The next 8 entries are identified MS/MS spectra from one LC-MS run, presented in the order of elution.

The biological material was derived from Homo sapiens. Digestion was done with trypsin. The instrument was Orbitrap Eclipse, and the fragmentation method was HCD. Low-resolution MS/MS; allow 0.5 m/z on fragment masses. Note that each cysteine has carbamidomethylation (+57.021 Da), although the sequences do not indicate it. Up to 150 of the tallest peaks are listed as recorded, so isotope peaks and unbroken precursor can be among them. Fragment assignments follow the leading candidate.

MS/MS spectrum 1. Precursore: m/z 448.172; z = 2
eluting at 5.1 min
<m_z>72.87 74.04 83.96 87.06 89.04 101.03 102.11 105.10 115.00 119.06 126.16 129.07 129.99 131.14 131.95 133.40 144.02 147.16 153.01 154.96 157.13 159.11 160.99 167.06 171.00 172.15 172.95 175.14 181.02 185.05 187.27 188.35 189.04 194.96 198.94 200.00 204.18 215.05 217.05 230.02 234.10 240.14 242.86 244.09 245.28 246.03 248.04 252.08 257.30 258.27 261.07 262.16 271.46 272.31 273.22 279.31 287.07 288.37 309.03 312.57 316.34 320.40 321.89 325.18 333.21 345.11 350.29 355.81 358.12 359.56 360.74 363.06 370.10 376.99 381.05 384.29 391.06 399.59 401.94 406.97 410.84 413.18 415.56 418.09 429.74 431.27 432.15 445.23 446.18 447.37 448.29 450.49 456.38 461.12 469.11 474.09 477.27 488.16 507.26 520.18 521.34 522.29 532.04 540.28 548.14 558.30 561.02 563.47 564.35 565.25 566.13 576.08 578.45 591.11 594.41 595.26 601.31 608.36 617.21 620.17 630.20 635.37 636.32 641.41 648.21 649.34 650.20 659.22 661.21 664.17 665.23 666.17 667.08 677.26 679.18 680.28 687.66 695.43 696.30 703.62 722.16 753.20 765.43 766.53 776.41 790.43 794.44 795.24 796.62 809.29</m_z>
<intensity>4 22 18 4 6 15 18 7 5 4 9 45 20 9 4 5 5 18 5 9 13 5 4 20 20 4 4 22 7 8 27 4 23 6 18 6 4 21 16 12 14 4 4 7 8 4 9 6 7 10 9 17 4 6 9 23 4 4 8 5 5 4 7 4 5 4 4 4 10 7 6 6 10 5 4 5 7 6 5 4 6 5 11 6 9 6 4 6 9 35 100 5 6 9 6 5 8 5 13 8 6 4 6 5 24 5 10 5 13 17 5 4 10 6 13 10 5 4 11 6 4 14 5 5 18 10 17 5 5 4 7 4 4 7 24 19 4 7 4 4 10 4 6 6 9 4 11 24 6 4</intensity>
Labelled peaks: y1 +K at 147.16, y2 +D at 262.16, y3 +E at 391.06, y4 +E at 520.18, y5 +D at 635.37, b2 +EM at 261.07, y1-H2O at 129.07, b3-H2O at 358.12, a1 at 102.11, y5 iso1 at 636.32
Proposed peptides:
- EMDEEDK | fairly high
Matched intensity: 10%
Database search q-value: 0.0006
Protein's organism: Homo sapiens
Observed mass: 894.329 Da

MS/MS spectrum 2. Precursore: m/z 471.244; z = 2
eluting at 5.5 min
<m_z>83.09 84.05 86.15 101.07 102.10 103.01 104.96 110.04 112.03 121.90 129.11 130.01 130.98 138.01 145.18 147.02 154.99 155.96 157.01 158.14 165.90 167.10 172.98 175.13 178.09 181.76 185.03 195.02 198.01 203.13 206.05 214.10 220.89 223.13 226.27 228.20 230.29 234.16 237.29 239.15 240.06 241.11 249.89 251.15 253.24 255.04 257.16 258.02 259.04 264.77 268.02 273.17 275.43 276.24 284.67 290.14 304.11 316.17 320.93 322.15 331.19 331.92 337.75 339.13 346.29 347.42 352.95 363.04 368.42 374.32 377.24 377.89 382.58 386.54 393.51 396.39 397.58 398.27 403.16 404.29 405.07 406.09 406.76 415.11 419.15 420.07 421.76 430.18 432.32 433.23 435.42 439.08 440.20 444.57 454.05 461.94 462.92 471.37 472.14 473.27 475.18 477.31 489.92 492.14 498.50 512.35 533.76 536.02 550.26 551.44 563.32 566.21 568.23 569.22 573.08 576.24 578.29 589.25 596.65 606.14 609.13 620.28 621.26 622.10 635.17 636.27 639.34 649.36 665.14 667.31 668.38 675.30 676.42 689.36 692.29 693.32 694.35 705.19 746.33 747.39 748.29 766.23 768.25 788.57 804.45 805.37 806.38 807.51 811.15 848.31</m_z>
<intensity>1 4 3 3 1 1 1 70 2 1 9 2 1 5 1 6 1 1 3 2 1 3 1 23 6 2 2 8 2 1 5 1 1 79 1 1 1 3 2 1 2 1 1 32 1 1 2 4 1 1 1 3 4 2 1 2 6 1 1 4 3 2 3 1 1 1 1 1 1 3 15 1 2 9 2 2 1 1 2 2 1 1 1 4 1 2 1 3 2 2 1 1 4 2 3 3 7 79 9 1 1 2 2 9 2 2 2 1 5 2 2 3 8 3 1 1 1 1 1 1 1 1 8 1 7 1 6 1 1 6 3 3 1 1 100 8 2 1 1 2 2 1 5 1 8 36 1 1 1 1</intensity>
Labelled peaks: y1 +K at 147.02, y8 at 804.45, b2 +HG at 195.02, b5 +SAS at 440.20, b6 +Q at 568.23, b7 +V at 667.31, y1-H2O at 129.11, y2-H2O at 257.16, b6-H2O at 550.26, a2 at 167.10, a7 at 639.34, b6-H2O iso1 at 551.44, b6 iso1 at 569.22, b7 iso1 at 668.38
Proposed peptides:
- HGSASQVQK | high
Matched intensity: 9%
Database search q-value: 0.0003
Protein's organism: Homo sapiens
Observed mass: 940.473 Da

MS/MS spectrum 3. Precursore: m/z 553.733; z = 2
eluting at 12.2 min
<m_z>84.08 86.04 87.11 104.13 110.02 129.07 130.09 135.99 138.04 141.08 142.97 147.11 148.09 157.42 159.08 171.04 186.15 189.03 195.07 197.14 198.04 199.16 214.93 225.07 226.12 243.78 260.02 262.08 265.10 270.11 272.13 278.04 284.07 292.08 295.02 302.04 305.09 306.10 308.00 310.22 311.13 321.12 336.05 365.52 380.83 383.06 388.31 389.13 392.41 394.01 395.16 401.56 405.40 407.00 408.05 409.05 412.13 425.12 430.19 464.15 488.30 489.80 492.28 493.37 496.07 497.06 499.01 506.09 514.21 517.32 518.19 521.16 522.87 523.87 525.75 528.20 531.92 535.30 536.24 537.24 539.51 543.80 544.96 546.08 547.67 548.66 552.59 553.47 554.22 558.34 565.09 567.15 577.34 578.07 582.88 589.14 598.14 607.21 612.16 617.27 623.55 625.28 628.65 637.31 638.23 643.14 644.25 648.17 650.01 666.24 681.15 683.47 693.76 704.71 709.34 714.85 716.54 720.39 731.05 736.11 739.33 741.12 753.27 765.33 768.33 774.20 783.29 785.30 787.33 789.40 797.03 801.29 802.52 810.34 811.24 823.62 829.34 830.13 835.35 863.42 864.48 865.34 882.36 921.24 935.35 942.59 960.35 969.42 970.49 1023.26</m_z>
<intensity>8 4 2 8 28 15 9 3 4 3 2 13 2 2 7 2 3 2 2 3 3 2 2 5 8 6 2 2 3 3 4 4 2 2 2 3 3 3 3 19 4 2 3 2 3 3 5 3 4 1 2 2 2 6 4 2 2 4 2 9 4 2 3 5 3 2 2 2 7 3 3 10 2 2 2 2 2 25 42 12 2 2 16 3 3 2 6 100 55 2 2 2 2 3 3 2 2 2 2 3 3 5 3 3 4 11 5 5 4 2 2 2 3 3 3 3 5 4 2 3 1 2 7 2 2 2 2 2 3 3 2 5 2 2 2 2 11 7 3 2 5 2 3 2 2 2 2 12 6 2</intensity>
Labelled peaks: y1 +K at 147.11, y2 +M at 278.04, y3 +W at 464.15, y5 +SD at 666.24, y6 +S at 753.27, y7 +E at 882.36, y8 +S at 969.42, b2 +HS at 225.07, b5 +ESS at 528.20, b6 +D at 643.14, b7 +W at 829.34, b8 +M at 960.35, y1-H2O at 129.07, y5-H2O at 648.17, b3-H2O at 336.05, b6-H2O at 625.28, a2 at 197.14, parent-H2O²⁺ at 544.96, immonium M at 104.13, immonium W at 159.08, b6 iso1 at 644.25, y8 iso1 at 970.49
Proposed peptides:
- HSESSDWMK | high
Matched intensity: 20%
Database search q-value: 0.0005
Protein's organism: Homo sapiens
Observed mass: 1105.451 Da

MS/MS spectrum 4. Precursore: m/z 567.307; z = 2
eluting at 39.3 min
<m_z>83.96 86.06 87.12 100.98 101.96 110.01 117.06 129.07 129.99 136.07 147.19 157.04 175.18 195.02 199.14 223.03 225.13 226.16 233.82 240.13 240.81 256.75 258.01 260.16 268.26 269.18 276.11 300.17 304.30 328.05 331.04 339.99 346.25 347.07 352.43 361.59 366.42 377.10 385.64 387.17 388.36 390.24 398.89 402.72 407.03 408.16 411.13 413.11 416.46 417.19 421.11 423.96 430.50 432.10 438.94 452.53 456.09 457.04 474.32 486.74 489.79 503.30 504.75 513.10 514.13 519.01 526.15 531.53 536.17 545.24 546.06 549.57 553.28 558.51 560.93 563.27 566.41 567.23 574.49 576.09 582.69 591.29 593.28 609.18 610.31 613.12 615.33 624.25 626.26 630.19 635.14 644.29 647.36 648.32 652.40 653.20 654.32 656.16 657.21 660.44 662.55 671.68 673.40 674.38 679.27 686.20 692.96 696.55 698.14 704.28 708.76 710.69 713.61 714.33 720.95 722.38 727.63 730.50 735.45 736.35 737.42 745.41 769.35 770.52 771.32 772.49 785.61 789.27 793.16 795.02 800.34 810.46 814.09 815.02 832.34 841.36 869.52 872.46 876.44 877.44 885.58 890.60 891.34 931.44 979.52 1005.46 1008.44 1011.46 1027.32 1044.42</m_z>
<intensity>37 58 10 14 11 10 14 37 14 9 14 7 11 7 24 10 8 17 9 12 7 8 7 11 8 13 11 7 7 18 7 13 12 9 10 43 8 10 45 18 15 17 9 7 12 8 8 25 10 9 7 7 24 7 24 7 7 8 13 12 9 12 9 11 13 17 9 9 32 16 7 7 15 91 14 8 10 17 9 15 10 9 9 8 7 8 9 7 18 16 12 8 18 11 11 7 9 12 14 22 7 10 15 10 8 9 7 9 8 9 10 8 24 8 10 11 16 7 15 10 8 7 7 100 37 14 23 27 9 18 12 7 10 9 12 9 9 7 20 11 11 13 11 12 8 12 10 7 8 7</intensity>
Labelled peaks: y1 +K at 147.19, y2 +L at 260.16, y3 +T at 361.59, y8 at 876.44, y9 +E at 1005.46, b2 +QE at 258.01, y1-H2O at 129.07, b2-H2O at 240.13, b3-NH3 at 328.05, b4-H2O at 456.09, b4-NH3 at 457.04, a1 at 100.98, a7 at 745.41, y4 or b4 at 474.32, y6 or b6 at 660.44, parent-H2O²⁺ at 558.51, immonium L/I at 86.06, y8 iso1 at 877.44
Proposed peptides:
- QESESVLTLK | high
Matched intensity: 20%
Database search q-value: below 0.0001
Protein's organism: Homo sapiens
Observed mass: 1132.599 Da

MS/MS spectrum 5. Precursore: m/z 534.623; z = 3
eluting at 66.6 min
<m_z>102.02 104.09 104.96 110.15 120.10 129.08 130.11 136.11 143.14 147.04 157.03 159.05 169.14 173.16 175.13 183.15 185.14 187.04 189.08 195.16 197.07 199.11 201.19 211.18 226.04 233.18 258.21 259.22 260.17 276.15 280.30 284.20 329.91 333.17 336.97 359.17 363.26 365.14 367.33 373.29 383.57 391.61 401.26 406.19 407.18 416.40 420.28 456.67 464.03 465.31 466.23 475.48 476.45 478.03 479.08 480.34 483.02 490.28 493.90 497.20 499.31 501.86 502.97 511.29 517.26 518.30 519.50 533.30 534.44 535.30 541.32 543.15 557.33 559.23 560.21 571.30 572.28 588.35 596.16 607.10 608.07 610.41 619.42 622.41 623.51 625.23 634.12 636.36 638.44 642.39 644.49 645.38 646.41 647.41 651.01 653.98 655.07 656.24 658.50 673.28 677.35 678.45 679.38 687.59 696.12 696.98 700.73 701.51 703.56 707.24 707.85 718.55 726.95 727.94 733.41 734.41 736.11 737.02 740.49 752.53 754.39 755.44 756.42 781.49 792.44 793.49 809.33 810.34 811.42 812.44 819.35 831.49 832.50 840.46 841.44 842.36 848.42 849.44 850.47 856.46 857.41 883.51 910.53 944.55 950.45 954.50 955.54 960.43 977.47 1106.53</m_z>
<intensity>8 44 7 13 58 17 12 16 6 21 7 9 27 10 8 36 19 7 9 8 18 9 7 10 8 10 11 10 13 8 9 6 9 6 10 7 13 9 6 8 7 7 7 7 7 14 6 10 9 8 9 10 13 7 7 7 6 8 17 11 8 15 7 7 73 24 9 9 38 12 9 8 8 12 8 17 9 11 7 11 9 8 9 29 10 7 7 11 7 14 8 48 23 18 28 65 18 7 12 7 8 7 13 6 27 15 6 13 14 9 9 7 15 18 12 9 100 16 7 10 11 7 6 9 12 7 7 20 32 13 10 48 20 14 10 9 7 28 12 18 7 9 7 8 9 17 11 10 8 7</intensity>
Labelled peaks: y1 +K at 147.04, y2 +E at 276.15, y4 +LT at 490.28, y7 +PED at 831.49, y7²⁺ at 416.40, y8 +L at 944.55, y9²⁺ +H at 541.32, y11²⁺ +PQ at 653.98, y12²⁺ +V at 703.56, b2 +VP at 197.07, b9²⁺ at 499.31, y1-H2O at 129.08, y3-H2O at 359.17, a2 at 169.14, immonium H at 110.15, y7 iso1 at 832.50
Proposed peptides:
- VPVPQHLPEDLTEK | high
Matched intensity: 15%
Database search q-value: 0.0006
Protein's organism: Homo sapiens
Observed mass: 1600.847 Da

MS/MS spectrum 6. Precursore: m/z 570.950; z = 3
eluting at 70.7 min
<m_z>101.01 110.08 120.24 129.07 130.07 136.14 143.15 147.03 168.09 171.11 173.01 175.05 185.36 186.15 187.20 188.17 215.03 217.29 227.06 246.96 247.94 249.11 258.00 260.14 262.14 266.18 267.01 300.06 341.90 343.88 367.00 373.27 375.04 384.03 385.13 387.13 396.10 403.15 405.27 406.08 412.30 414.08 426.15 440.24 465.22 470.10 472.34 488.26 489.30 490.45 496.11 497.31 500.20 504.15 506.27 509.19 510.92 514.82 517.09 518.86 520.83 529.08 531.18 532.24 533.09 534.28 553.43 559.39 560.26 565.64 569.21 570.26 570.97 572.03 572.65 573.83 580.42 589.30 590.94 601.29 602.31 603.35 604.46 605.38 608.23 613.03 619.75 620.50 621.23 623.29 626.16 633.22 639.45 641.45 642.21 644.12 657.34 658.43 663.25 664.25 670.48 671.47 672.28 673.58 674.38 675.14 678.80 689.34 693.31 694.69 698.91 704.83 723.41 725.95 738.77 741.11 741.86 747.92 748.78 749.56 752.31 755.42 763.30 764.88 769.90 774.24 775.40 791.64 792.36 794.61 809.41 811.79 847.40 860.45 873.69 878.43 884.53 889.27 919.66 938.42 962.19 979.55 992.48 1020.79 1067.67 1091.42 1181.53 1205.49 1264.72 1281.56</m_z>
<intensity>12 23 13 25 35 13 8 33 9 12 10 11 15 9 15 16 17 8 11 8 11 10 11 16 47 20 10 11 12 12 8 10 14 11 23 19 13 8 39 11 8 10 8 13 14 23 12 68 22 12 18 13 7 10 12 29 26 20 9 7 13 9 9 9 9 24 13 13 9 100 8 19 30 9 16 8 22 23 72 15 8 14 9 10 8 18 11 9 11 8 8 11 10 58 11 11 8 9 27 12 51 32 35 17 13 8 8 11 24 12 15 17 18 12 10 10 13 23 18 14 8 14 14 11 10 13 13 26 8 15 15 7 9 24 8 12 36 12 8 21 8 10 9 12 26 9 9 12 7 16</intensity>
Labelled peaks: y1 +K at 147.03, y2 +D at 262.14, y4 +PE at 488.26, y5 +L at 601.29, y6 +A at 672.28, y7 +H at 809.41, y7²⁺ at 405.27, y8 +E at 938.42, y9²⁺ +E at 534.28, y10²⁺ +L at 590.94, y11 +T at 1281.56, y11²⁺ at 641.45, b5 at 531.18, y1-NH3 at 130.07, y11-NH3 at 1264.72, b2-H2O at 168.09, immonium H at 110.08, immonium F at 120.24, y4 iso1 at 489.30, y5 iso1 at 602.31
Proposed peptides:
- QGPFTLEEHALPEDK | high
Matched intensity: 23%
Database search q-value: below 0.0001
Protein's organism: Homo sapiens
Observed mass: 1709.828 Da

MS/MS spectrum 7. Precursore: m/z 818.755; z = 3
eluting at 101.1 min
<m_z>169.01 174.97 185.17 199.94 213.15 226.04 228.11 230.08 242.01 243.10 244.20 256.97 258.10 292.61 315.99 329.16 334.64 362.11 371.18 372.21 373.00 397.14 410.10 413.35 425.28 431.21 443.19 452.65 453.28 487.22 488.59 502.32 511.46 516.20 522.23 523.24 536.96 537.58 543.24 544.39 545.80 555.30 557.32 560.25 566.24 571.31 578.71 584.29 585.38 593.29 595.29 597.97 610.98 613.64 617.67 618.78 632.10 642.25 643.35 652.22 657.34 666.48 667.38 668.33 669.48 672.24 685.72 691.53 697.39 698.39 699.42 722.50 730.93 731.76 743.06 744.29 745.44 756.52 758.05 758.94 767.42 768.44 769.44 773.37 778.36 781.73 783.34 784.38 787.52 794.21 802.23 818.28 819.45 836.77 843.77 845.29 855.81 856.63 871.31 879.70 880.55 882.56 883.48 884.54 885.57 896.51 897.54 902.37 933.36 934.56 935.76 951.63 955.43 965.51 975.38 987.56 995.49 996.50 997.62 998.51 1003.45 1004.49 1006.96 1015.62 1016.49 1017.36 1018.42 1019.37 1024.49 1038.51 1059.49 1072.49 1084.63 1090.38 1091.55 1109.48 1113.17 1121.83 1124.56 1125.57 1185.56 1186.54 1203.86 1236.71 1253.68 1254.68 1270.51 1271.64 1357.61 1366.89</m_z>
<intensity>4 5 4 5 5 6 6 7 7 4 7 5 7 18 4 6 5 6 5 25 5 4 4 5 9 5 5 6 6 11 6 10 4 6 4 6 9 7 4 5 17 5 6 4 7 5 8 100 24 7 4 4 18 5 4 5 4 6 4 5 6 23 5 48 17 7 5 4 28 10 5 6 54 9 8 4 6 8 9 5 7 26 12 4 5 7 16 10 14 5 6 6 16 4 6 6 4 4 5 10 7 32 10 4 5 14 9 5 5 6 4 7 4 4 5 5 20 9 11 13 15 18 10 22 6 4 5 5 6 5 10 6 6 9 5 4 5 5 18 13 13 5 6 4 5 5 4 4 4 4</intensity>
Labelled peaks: y5 at 487.22, y6 +P at 584.29, y6²⁺ at 292.61, y7 +L at 697.39, y8 +A at 768.44, y9 +Q at 896.51, y12 +SCQ at 1271.64, b4 at 431.21, b6 +LI at 657.34, b10 at 1015.62, b17²⁺ at 879.70, y4-H2O at 372.21, b10-H2O at 997.62, y6 iso1 at 585.38, y7 iso1 at 698.39, y8 iso1 at 769.44, y9 iso1 at 897.54, b10 iso1 at 1016.49
Proposed peptides:
- FPEGLITGSLPASCQQALPPGSAR | high
Matched intensity: 25%
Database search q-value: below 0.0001
Protein's organism: Homo sapiens
Observed mass: 2453.243 Da

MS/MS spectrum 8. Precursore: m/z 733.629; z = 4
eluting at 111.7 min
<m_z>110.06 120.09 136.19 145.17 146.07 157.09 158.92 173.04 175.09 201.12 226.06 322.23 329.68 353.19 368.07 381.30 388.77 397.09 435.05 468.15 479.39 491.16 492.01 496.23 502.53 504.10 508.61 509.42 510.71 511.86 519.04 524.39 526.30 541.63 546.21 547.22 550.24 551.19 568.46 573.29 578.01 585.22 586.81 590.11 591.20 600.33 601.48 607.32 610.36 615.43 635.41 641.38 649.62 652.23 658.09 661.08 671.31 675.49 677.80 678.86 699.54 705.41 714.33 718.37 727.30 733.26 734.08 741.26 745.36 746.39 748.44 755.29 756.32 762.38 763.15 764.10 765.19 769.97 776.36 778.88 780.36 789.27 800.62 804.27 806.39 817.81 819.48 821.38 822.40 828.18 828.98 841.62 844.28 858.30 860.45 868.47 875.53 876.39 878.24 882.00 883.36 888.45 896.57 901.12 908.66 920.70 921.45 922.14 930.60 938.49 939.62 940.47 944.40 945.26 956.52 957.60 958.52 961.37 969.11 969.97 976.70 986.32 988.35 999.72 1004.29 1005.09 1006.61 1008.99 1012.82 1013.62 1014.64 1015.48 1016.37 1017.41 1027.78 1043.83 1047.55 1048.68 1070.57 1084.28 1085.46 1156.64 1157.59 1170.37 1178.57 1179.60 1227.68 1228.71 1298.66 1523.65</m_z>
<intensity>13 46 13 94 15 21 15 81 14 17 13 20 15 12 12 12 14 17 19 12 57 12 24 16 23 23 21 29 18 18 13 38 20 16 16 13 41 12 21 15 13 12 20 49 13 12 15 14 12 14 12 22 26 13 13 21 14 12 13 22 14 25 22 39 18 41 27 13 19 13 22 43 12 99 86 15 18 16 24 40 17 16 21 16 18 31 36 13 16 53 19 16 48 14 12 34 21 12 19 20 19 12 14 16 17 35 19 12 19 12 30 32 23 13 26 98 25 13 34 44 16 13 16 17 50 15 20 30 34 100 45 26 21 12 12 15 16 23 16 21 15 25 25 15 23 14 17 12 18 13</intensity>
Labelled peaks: y1 +R at 175.09, y2 +F at 322.23, y4 +VE at 550.24, y6 +VV at 748.44, y7 +A at 819.48, y8 +H at 956.52, y10 +SL at 1156.64, y11 +A at 1227.68, y12 +A at 1298.66, y14 +PQ at 1523.65, y14²⁺ at 762.38, y15²⁺ +M at 828.18, y26³⁺ at 920.70, b2 +TA at 173.04, b6 at 652.23, b8 +LG at 822.40, b11 +PGA at 1047.55, b11²⁺ at 524.39, b12 +M at 1178.57, b12²⁺ at 590.11, b16²⁺ at 817.81, b18²⁺ +AA at 888.45, y1-H2O at 157.09, a2 at 145.17, immonium H at 110.06, immonium F at 120.09, y4 iso1 at 551.19, b12 iso1 at 1179.60, y11 iso1 at 1228.71
Proposed peptides:
- TAVDQHLGPGAMVMPQAASLHAVVVEFR | high
Matched intensity: 26%
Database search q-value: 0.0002
Protein's organism: Homo sapiens
Observed mass: 2930.487 Da